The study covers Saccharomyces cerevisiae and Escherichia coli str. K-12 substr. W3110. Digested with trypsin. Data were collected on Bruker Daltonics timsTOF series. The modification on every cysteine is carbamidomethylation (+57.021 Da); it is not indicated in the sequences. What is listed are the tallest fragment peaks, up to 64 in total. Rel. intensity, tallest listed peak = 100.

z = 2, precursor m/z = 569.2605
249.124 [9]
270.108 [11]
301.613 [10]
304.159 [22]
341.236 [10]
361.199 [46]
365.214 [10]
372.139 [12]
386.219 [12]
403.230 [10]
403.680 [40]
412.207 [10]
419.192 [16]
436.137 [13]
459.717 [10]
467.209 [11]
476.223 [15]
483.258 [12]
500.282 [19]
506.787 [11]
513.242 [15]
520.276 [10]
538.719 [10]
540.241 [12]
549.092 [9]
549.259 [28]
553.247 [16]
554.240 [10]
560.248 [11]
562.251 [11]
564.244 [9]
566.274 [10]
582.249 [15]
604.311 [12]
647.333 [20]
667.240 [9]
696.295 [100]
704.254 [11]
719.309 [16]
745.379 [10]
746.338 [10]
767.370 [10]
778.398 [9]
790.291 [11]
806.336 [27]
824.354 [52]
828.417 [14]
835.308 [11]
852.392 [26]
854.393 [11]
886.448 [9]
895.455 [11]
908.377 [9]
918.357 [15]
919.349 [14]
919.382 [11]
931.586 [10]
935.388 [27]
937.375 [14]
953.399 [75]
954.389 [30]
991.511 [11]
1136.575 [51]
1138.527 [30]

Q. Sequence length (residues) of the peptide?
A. Its length is 9 residues.

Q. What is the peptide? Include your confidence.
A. AIEQNYDER
Certainty: near certain, 99%

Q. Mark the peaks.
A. 304.159 is y2, 419.192 is y3, 582.249 is y4, 696.295 is y5, 824.354 is y6, 953.399 is y7, 564.244 is y4-H2O, 806.336 is y6-H2O, 403.680 is y6-H2O++, 935.388 is y7-H2O, 560.248 is prec-H2O++